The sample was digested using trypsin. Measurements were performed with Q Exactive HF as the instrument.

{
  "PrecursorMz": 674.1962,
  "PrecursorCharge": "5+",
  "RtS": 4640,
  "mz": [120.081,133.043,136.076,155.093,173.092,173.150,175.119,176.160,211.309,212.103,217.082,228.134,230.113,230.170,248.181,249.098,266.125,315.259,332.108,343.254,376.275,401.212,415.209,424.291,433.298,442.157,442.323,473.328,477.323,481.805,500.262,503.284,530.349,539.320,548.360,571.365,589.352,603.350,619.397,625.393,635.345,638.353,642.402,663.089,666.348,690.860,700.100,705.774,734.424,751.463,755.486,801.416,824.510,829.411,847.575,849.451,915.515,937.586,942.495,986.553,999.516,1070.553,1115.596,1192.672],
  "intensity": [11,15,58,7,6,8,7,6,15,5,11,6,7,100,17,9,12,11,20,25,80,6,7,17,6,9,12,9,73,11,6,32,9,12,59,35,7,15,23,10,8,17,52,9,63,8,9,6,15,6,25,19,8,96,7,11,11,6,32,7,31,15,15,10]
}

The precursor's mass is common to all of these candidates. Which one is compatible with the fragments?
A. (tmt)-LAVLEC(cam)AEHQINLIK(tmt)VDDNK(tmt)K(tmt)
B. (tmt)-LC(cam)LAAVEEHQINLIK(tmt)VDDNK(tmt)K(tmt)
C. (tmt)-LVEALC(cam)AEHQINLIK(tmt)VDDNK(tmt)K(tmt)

C, peptide (tmt)-LVEALC(cam)AEHQINLIK(tmt)VDDNK(tmt)K(tmt). Matching the b and y ions to the spectrum gives 16 for A, 15 for B and 19 for C.

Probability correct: 99%
Peak annotations:
m/z 133.043: imm C(cam)
m/z 230.170: whole tag
m/z 315.259: a1
m/z 343.254: b1
m/z 376.275: y1
m/z 424.291: y3²⁺
m/z 442.323: b2
m/z 481.805: y4²⁺
m/z 539.320: y5²⁺
m/z 571.365: b3
m/z 625.393: y10³⁺
m/z 642.402: b4
m/z 663.089: y11³⁺
m/z 690.860: b10²⁺
m/z 705.774: y12³⁺
m/z 751.463: y13³⁺
m/z 755.486: b5
m/z 847.575: y3
m/z 915.515: b6
m/z 937.586: y10²⁺
m/z 986.553: b7
m/z 1115.596: b8
Likely co-fragmented peptide: (tmt)-LC(cam)YYIGATDDAATK(tmt) (3+, m/z 674.02): y2 477.323, b2 503.284, y3 548.360, y4 619.397, b3 666.348, y5 734.424, b4 829.411, y6 849.451, b5 942.495, b6 999.516, b7 1070.553